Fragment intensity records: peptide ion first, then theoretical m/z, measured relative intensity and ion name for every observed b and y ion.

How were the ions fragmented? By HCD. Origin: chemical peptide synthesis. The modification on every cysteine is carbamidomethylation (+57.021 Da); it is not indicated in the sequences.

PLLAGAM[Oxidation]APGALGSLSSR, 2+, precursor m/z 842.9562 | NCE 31
175.12 4 y1
211.14 65 b2
262.15 3 y2
324.23 37 b3
349.18 6 y3
395.27 16 b4
452.29 6 b5
462.27 3 y4
472.76 3 y10^2+
508.28 1 y11^2+
523.32 11 b6
549.30 3 y5
606.32 15 y6
670.36 9 b7
681.35 2 y15^2+
719.40 9 y7
737.89 4 y16^2+
741.40 11 b8
790.44 3 y8
847.46 7 y9
944.52 100 y10
966.51 2 b11
1015.55 35 y11
1079.59 1 b12
1162.59 16 y12
1233.63 6 y13
1290.65 22 y14
1361.68 16 y15
1474.77 4 y16

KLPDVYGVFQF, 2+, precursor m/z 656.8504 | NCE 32
166.09 35 y1
242.19 9 b2
294.14 23 y2
358.70 2 b6^2+
387.21 8 b7^2+
436.75 5 b8^2+
441.21 7 y3
454.27 4 b4
553.33 11 b5
716.40 10 b6
760.37 5 y6
773.42 39 b7
872.49 100 b8
1019.56 32 b9
1071.51 3 y9
1147.61 10 b10

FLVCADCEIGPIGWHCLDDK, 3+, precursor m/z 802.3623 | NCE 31
147.11 26 y1
261.16 100 b2
262.14 25 y2
360.23 7 b3
377.17 5 y3
490.25 7 y4
515.72 4 y8^2+
520.26 4 b4
620.79 9 y10^2+
649.30 16 y11^2+
650.28 25 y5
705.85 7 y12^2+
787.34 30 y6
850.38 8 y14^2+
907.90 11 y15^2+
943.41 13 y16^2+
973.42 11 y7
1014.96 5 b17^2+
1023.43 23 y17^2+
1030.44 37 y8
1072.96 15 y18^2+
1240.58 19 y10
1297.60 61 y11
1885.82 4 y16

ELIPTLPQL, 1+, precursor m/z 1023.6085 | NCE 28
243.13 9 b2
260.16 3 y2
356.22 10 b3
357.21 100 y3
453.27 1 b4
470.30 13 y4
554.32 30 b5
667.40 20 b6
668.40 58 y6
781.48 6 y7
892.51 19 b8